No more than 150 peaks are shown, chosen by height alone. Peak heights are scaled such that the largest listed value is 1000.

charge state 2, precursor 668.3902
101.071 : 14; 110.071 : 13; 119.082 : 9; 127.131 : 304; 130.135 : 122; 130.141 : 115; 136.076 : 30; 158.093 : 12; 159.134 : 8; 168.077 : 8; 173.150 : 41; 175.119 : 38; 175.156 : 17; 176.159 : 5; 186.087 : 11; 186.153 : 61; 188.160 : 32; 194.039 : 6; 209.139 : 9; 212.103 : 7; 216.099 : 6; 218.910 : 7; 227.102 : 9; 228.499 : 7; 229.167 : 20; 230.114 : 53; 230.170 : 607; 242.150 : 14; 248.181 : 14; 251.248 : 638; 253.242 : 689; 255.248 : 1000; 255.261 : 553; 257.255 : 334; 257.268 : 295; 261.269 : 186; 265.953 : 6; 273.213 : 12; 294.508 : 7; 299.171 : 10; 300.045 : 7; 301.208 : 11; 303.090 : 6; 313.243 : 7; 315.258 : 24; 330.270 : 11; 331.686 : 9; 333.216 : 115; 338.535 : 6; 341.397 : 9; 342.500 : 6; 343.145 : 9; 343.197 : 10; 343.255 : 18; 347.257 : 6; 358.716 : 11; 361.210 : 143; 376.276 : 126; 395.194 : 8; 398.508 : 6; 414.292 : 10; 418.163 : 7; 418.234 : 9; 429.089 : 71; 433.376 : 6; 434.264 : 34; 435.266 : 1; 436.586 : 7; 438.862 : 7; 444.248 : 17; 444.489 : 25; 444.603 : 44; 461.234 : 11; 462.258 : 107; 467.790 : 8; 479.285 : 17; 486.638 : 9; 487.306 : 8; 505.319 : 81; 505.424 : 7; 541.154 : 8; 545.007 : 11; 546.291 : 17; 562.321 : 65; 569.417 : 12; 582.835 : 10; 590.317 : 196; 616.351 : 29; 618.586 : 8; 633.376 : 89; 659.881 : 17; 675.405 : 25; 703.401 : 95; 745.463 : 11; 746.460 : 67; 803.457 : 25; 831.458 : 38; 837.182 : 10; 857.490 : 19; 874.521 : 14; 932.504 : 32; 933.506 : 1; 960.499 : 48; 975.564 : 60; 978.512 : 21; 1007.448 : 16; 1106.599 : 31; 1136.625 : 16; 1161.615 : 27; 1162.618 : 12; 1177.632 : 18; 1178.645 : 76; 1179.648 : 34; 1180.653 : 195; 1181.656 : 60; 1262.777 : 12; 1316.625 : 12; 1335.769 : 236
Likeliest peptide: [TMT6plex]-MTQLQEK[TMT6plex] 99%
PTMs: a TMT 6/10/11-plex tag on the N-terminus and a TMT 6/10/11-plex tag on K7 | Formula: C52[13C]8H104N12[15N]2O17S | Theoretical neutral mass: 1334.7634 Da | Precursor error: +1.9 ppm | Intensity explained: 35% | Cleavages seen: 6 of 6 | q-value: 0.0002 | Protein's organism: Cyprinodon variegatus | Neutral mass: 1334.766 Da | Order not fixed by the main ion series: none
Assigned peaks:
  101.071 Q immonium
  127.131 reporter ion
  130.135 reporter ion
  130.141 reporter ion
  230.170 tag ion
  333.216 a(1)
  361.210 b(1)
  376.276 y(1)
  434.264 a(2)
  435.266 a(2) M+1
  444.248 b(2)-H2O
  462.258 b(2)
  479.285 y(6)-H2O^2
  487.306 y(2)-H2O
  505.319 y(2)
  562.321 a(3)
  590.317 b(3)
  616.351 y(3)-NH3
  633.376 y(3)
  659.881 p-NH3^2
  675.405 a(4)
  703.401 b(4)
  746.460 y(4)
  831.458 b(5)
  857.490 y(5)-NH3
  874.521 y(5)
  932.504 a(6)
  933.506 a(6) M+1
  960.499 b(6)
  975.564 y(6)
  1335.769 p

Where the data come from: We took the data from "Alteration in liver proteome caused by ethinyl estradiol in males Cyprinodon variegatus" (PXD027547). The sample was obtained from Cyprinodon variegatus. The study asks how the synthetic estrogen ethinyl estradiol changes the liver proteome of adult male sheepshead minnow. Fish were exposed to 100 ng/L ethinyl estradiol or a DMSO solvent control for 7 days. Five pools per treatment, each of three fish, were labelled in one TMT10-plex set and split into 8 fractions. Sample conditions: run type: fraction series; material: liver; sex: male; TMT mix: 5 ethinyl estradiol 100 ng/L pools and 5 solvent control (DMSO) pools; time: 7 days exposure. For digestion, trypsin was used. MS/MS acquired on LTQ Orbitrap Elite.